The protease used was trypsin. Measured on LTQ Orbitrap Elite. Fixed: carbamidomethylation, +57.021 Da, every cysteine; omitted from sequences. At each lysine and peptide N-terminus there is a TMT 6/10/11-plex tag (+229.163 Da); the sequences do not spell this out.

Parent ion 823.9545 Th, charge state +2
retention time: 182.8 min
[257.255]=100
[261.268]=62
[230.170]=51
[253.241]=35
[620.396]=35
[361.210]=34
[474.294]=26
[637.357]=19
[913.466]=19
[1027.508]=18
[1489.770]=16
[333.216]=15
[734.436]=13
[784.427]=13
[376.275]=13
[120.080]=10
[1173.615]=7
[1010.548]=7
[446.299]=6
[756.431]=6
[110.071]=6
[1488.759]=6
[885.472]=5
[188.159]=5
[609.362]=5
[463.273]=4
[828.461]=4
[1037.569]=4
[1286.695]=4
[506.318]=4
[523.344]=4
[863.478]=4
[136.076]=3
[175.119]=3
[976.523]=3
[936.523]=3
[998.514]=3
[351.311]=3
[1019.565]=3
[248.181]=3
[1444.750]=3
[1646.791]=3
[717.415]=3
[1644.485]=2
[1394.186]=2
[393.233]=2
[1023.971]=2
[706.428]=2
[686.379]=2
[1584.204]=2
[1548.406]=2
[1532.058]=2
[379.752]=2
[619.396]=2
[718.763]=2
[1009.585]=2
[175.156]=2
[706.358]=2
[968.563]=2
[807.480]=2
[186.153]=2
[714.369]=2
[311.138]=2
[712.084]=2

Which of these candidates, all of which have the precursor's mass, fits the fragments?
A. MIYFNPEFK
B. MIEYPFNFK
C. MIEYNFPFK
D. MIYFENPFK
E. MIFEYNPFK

Candidate D. In terms of matched b and y ions, the counts are 10 for A, 6 for B, 8 for C, 14 for D and 10 for E.

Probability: 99%
Labelled peaks:
| m/z | ion |
|---|---|
| 230.170 | intact tag |
| 620.396 | y3 |
| 361.210 | b1 |
| 474.294 | b2 |
| 637.357 | b3 |
| 913.466 | b5 |
| 1027.508 | b6 |
| 333.216 | a1 |
| 734.436 | y4 |
| 784.427 | b4 |
| 376.275 | y1 |
| 120.080 | imm. F |
| 1173.615 | y7 |
| 1010.548 | y6 |
| 446.299 | a2 |
| 756.431 | a4 |
| 885.472 | a5 |
| 609.362 | a3 |
| 1286.695 | y8 |
| 506.318 | y2-NH3 |
| 523.344 | y2 |
| 863.478 | y5 |
| 136.076 | imm. Y |
| 717.415 | y4-NH3 |
| 311.138 | int YF |